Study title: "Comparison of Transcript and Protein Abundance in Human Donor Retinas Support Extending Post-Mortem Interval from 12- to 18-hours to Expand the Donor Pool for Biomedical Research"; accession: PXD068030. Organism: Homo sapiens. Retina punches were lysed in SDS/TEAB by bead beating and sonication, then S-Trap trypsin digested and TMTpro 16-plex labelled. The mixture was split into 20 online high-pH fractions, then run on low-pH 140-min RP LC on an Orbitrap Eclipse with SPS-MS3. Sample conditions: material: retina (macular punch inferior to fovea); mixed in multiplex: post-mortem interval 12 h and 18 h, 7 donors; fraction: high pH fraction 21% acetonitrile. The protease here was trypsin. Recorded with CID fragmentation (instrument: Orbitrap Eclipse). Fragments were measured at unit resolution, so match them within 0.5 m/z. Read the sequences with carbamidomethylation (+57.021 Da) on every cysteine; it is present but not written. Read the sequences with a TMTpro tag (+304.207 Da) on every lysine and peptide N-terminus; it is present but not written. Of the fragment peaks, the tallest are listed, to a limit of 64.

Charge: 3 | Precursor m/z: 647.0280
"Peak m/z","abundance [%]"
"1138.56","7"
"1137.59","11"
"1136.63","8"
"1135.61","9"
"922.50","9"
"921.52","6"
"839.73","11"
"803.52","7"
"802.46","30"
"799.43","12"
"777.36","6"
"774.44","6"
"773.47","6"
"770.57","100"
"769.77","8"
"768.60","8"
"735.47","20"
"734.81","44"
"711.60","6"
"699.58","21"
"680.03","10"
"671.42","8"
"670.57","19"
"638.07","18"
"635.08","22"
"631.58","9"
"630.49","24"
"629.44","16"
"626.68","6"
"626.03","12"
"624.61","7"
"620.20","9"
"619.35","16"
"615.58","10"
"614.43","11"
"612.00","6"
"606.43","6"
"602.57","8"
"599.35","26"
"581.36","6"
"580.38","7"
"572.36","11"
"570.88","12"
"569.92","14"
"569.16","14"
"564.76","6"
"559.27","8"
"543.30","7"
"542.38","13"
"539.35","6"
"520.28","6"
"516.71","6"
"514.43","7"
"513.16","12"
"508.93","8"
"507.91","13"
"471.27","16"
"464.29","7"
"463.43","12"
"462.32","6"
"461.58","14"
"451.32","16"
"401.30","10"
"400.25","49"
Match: LQGQAPGALEAGAAPAGR
Match confidence: good
Modified residues: only the fixed ones
Calculated mass: 1938.0608 Da
Share of listed intensity explained: 40%
Bonds covered: 6 of 17
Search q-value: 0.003
Species: Homo sapiens
Stretches of unproven order: L1-A5, P6-L9, E10-A11, P15-R18
Ions assigned: y4 (400.25); y4 iso1 (401.30); y5 (471.27); y6 (542.38); y7 (599.35); b12++ (699.58); b13++ (734.81); b14++ (770.57); y9 (799.43); b5 (802.46); b5 iso1 (803.52); y13 (1137.59); y13 iso1 (1138.56)